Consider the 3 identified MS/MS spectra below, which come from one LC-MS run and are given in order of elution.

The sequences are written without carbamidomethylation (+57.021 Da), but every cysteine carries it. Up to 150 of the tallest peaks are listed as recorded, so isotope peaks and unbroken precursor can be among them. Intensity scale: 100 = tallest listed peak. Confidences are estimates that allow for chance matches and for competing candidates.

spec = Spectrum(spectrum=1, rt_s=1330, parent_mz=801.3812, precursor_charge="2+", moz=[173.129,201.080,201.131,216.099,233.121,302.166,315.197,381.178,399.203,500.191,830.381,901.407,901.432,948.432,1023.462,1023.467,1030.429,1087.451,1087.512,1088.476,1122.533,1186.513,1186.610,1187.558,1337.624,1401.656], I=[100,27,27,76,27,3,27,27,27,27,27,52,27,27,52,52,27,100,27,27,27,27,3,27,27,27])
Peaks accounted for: 173.129: a2+, 201.131: b2+, 216.099: int TN, 302.166: b3+, 399.203: b4-NH3+, 830.381: y7+, 901.407: y8+, 1023.462: y10-CH4SO+, 1030.429: y9+, 1087.451: y10+, 1122.533: y11-CH4SO+, 1186.513: y11+, 1337.624: y13-CH4SO+, 1401.656: y13+
Assignment: TVTNVGEAM(ox)STYNAK
Probability correct: 99%

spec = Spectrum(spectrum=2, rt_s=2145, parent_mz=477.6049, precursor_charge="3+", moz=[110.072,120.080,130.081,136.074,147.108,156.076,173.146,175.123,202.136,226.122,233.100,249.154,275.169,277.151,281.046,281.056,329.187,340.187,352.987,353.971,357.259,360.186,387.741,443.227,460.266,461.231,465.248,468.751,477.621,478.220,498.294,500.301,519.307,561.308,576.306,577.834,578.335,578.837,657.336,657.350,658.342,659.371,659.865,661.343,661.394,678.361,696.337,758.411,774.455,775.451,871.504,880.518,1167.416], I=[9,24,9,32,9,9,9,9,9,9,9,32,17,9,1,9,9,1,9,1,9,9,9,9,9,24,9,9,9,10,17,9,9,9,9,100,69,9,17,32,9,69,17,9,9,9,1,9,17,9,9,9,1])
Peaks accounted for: 130.081: y1-NH3+, 136.074: immonium Y, 147.108: y1+, 249.154: a2+, 275.169: y3+, 277.151: b2+, 329.187: y7++, 387.741: b6++, 443.227: y9++, 461.231: y5+, 498.294: int IRID, 577.834: y11++, 578.335: y11++ iso1, 578.837: y11++ iso2, 657.350: y7+, 658.342: y7+ iso1, 659.371: y12++, 659.865: y12++ iso1, 774.455: b6+, 775.451: b6+ iso1, 871.504: b7+
Assignment: LYIRIDPVGEGAK
Probability correct: 99%

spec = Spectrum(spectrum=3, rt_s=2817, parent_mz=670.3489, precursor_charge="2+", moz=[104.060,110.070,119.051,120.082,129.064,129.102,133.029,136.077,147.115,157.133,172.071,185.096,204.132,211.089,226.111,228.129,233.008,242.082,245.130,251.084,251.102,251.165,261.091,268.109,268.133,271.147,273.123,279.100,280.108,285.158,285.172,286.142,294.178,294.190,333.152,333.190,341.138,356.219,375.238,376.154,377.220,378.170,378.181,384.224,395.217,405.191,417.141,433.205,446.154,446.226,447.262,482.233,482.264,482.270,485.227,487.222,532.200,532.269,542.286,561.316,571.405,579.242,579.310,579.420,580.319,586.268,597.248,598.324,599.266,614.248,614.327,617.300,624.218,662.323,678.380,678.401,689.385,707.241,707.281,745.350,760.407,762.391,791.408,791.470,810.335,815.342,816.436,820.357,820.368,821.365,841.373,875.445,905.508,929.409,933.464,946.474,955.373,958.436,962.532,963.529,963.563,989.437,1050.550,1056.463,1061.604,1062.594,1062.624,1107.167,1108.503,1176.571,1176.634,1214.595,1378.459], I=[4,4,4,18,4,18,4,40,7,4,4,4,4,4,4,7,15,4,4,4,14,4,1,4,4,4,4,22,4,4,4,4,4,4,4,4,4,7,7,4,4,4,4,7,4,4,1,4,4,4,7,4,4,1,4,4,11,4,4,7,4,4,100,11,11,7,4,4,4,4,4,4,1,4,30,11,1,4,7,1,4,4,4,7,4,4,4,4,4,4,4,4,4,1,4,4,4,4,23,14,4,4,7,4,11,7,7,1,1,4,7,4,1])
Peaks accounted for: 120.082: immonium F, 129.102: y1-H2O+, 136.077: immonium Y, 147.115: y1+, 172.071: int GN, 185.096: int PS, 251.102: a2+, 261.091: b2-H2O+, 268.133: int PST-H2O, 271.147: int VGN, 279.100: b2+, 280.108: b2+ iso1, 285.158: int GNL, 286.142: int PST, 294.178: y2+, 377.220: y3-H2O+, 378.170: b3+, 384.224: int VGNL, 395.217: y3+, 433.205: int PSTF, 482.264: y4+, 532.200: b5-NH3+, 561.316: y5-H2O+, 579.310: y5+, 580.319: y5+ iso1, 662.323: b6+, 678.380: y6+, 791.470: y7+, 905.508: y8+, 962.532: y9+, 963.529: y9+ iso1, 1061.604: y10+, 1062.594: y10+ iso1, 1062.624: y10+ iso1, 1176.571: b11-NH3+, 1176.634: y11+
Assignment: YDVGNLVPSTFK
Probability correct: 99%

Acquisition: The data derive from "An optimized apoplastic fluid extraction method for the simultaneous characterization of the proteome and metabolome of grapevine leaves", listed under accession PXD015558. The sample was prepared from Vitis vinifera. Experimental condition: material: leaf apoplastic fluid; extract: apoplastic proteins, methanol/ammonium acetate precipitated, in-gel trypsin digest. Enzyme used for proteolysis: trypsin. Instrument: TripleTOF 6600.